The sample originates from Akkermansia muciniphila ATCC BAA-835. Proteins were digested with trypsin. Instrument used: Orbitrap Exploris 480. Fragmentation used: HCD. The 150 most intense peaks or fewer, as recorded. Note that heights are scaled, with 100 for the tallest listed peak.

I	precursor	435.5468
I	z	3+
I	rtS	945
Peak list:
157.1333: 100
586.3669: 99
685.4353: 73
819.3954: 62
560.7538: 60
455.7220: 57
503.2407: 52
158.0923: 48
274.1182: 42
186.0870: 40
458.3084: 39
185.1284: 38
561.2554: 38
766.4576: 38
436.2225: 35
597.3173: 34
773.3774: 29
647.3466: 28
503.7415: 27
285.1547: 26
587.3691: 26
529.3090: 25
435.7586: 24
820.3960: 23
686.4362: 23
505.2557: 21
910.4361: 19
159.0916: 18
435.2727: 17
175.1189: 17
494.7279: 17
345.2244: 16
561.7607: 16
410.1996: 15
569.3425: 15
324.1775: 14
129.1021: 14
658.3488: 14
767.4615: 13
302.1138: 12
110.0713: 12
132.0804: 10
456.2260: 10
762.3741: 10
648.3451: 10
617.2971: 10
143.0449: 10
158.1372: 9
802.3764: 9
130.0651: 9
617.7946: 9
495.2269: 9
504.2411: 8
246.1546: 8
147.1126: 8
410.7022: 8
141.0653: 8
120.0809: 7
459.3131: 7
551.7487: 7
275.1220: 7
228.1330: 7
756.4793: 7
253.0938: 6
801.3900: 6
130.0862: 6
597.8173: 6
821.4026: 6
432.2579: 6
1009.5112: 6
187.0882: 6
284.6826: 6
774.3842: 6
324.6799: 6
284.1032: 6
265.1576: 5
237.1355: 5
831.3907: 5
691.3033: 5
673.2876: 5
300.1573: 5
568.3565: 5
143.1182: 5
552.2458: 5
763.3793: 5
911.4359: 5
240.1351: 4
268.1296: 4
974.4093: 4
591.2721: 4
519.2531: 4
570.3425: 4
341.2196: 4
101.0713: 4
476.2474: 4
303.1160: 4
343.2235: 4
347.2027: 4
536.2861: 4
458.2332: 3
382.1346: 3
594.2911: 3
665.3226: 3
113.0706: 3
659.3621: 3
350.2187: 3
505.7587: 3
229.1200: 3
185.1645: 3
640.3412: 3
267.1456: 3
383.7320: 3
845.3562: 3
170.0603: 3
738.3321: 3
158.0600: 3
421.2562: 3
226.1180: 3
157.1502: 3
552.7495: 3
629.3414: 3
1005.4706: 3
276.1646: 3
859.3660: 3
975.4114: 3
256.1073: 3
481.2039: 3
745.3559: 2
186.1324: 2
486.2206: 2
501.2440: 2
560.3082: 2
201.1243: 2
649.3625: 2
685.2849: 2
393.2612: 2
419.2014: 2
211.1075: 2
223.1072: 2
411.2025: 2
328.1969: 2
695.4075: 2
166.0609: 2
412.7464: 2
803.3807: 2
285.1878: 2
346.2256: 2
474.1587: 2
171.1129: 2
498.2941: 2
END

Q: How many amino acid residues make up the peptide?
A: It has 11 residues.

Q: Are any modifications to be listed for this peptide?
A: No reportable modification.

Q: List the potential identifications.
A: ALDWGDSRQEK
Confidence: very high, 98%

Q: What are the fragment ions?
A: y_1 +K = 147.11, y_5 = 647.35, y_5++ = 324.18, y_6 +D = 762.37, y_7 +G = 819.40, y_7++ = 410.20, y_8 +W = 1005.47, y_8++ = 503.24, y_9++ +D = 560.75, y_10++ +L = 617.30, b_2 +AL = 185.13, b_3 +D = 300.16, y_1-H2O = 129.10, y_1-NH3 = 130.09, y_5-H2O = 629.34, y_7-H2O = 801.39, y_8-NH3++ = 494.73, y_9-H2O++ = 551.75, a_2 = 157.13, int DWGD = 474.16, int SRQE = 501.24, Q immonium = 101.07, W immonium = 159.09, b_2 isotope = 186.13, y_5++ isotope = 324.68, y_7++ isotope = 410.70, y_7++ 2nd isotope = 411.20, y_8-NH3++ isotope = 495.23, y_8++ isotope = 503.74, y_8++ 2nd isotope = 504.24, y_9-H2O++ isotope = 552.25, y_9-H2O++ 2nd isotope = 552.75, y_9++ isotope = 561.26, y_9++ 2nd isotope = 561.76, y_10++ isotope = 617.79, y_5 isotope = 648.35, y_6 isotope = 763.38, y_7 isotope = 820.40, y_7 2nd isotope = 821.40
Probably co-isolated: IAIVHDEPGVTR, charge 3, m/z 436.24; its peaks: y_1 = 175.12, y_2 = 276.16, y_4 = 432.26, y_5 = 529.31, b_6 = 649.36, y_6 = 658.35, y_7 = 773.38, y_8 = 910.44, y_9 = 1009.51